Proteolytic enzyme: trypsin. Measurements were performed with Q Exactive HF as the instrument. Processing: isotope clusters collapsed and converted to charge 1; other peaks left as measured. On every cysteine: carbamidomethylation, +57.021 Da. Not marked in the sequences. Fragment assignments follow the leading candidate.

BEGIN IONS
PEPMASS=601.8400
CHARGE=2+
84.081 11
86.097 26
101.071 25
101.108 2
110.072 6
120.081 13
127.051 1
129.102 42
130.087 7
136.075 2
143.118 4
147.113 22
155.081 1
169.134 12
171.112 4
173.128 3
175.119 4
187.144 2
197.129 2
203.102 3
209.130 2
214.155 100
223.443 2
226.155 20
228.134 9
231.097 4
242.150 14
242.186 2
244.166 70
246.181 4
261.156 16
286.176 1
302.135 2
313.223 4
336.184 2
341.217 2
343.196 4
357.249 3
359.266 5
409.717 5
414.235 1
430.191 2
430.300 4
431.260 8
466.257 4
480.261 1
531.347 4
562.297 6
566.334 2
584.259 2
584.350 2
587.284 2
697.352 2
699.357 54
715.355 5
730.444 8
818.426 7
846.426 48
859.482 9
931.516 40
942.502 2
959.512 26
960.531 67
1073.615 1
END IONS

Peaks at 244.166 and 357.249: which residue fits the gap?
Measured gap 113.083 versus residue mass 113.084: a match to leucine or isoleucine (L/I).

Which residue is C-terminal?
Lysine, symbol K.

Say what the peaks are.
K-17 immonium 84.081
L/I immonium 86.097
K immonium 101.108
H immonium 110.072
F immonium 120.081
y1-18 129.102
y1-17 130.087
Y immonium 136.075
y1 147.113
y2-18 226.155
y2 244.166
y3 357.249
b7^2+ 480.261
b4 562.297
b5 699.357
a6 818.426
b6 846.426
a7 931.516
b7 959.512

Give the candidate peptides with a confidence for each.
- REYLHFIPK (0.95)

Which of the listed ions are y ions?
y1, y2 and y3.